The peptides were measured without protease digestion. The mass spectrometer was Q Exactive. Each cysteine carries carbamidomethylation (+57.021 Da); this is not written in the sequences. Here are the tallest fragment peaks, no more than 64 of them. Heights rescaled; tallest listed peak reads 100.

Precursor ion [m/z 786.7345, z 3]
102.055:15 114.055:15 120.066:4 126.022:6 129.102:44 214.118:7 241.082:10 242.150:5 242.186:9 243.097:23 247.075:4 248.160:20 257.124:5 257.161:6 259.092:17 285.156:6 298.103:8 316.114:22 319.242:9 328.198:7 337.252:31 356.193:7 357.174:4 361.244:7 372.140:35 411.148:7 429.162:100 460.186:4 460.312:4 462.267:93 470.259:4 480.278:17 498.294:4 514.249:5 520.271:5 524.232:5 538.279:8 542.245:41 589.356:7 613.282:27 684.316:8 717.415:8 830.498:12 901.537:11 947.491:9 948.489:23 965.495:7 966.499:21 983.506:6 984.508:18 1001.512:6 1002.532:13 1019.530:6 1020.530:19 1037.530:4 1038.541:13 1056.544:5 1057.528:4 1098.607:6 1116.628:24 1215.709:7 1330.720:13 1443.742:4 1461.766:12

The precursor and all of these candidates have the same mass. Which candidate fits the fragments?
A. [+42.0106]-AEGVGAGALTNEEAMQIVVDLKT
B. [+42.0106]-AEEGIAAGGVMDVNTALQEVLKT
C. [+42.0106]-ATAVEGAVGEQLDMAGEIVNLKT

Option B: [+42.0106]-AEEGIAAGGVMDVNTALQEVLKT. Match counts for b and y ions: 5 for A, 18 for B and 5 for C.

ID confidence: confident
Marked peaks:
- y1-H2O+, 102.055
- b1+, 114.055
- y1+, 120.066
- int. VN, 214.118
- int. EE-H2O, 241.082
- int. LQ, 242.150
- int. LK, 242.186
- b2+, 243.097
- int. MD, 247.075
- y2+, 248.160
- int. AAGG, 257.124
- int. EE, 259.092
- int. AGGV, 285.156
- int. EEG-H2O, 298.103
- int. EEG, 316.114
- int. QEV, 357.174
- y3+, 361.244
- b3+, 372.140
- b4-H2O+, 411.148
- b4+, 429.162
- int. MDVN, 460.186
- y4+, 460.312
- int. LQEV, 470.259
- a5+, 514.249
- b5-H2O+, 524.232
- b5+, 542.245
- y5+, 589.356
- b6+, 613.282
- b7+, 684.316
- y6+, 717.415
- y7+, 830.498
- y8+, 901.537
- y10-H2O+, 1098.607
- y10+, 1116.628
- y12+, 1330.720
- y13-H2O+, 1443.742
- y13+, 1461.766